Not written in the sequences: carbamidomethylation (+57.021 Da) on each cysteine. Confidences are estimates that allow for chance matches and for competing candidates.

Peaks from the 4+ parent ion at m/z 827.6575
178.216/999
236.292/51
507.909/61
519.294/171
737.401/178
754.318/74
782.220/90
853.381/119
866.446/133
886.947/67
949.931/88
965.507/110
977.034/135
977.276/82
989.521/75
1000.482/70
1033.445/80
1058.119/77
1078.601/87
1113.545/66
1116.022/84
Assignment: DRFDGYVFLDNK(gg)GQEYPAIVEFAPFQK
Assignment confidence: 90%
PTMs: a diglycine remnant of ubiquitin on K12; Elemental formula: C154H219N37O45; Calculated mass: 3306.5986 Da; Precursor mass error: +0.7 ppm; Intensity explained: 35%; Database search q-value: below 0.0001; Precursor neutral mass: 3306.601 Da
Ions assigned:
519.294	y4
737.401	y6
754.318	b6
853.381	b7
866.446	y7
949.931	b15++
965.507	y8
1078.601	y9
1113.545	b9

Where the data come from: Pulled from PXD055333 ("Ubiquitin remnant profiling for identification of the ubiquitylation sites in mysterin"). Source organism: Homo sapiens. Recorded for this sample: strain: HEK293T; material: cells; genotype: mysterin RING finger mutant (H4014N) overexpression; extract: K-ε-GG ubiquitin remnant peptide enrichment. The protein sample was treated with trypsin for digestion. Run on Orbitrap Fusion Lumos, fragmented with HCD.